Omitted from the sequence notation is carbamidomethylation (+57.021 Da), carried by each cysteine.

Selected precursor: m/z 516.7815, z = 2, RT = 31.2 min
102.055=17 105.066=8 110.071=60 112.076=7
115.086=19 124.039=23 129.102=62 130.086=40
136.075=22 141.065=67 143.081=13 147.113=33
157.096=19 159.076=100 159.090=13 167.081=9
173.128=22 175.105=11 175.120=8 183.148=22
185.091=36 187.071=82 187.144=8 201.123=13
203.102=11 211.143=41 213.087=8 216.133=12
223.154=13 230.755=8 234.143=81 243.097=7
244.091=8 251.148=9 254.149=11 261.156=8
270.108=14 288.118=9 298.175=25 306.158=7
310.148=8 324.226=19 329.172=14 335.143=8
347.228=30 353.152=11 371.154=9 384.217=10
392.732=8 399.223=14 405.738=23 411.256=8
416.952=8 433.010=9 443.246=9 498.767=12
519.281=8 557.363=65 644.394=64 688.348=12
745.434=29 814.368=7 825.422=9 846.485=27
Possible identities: {"GETTSPLISK": "99%"}
Modified residues: none | Formula: C44H77N11O17 | Matched intensity: 66% | Bond coverage: 7 of 9 | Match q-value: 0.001 | Stretches of unproven order: G1-E2, P6-L7
What each peak is: 102.055: imm E | 129.102: y(1)-H2O | 130.086: y(1)-NH3 | 147.113: y(1) | 157.096: int. SP-CO | 159.076: a(2) | 167.081: int. SP-H2O | 173.128: int. IS-CO | 175.105: int. TT-CO | 183.148: int. PL-CO | 185.091: int. SP | 187.071: b(2) | 201.123: int. IS | 203.102: int. TT | 211.143: int. PL | 216.133: y(2)-H2O | 234.143: y(2) | 270.108: b(3)-H2O | 288.118: b(3) | 298.175: int. SPL | 324.226: int. PLI | 347.228: y(3) | 371.154: b(4)-H2O | 399.223: int. TSPL | 411.256: int. SPLI | 557.363: y(5) | 644.394: y(6) | 745.434: y(7) | 846.485: y(8)

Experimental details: The peptides come from proteins digested with trypsin. Acquisition: HCD on Q Exactive.